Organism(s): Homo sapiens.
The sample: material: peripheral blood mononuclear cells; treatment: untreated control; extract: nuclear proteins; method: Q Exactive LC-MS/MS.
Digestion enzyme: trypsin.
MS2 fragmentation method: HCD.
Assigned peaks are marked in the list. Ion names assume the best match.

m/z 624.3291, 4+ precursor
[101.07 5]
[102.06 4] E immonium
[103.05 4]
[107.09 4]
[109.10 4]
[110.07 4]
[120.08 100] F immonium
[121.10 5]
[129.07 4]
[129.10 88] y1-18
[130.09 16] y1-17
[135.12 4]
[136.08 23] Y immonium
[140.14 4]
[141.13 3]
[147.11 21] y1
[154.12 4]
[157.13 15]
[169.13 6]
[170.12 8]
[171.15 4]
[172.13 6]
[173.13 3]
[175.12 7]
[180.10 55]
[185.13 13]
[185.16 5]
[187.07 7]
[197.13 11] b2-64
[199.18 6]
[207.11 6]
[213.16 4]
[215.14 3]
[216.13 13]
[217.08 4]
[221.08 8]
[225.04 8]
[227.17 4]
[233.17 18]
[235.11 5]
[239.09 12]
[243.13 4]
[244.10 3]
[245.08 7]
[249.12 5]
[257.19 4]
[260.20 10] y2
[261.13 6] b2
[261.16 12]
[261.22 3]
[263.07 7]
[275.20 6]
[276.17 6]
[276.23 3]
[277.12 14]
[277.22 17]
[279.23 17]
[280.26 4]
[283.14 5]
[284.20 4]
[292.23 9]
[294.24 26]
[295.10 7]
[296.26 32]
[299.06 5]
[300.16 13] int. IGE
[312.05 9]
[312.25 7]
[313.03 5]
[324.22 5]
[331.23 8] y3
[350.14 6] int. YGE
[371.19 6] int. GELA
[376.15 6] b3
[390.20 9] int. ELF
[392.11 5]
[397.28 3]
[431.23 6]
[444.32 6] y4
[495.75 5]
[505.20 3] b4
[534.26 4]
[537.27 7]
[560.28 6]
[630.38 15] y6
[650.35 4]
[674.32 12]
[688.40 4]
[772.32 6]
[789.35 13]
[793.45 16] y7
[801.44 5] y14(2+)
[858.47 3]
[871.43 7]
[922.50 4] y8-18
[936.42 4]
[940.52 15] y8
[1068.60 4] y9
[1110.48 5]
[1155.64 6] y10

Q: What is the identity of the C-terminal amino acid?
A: Lysine (K).

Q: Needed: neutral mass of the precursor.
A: First m/z − 1.00728, then × 4: 2493.287 Da.

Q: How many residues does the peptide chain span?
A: The peptide is 21 residues long.

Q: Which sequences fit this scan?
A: LM(+15.99)DEFKIGELFSKFYGELALK (prob. 0.99)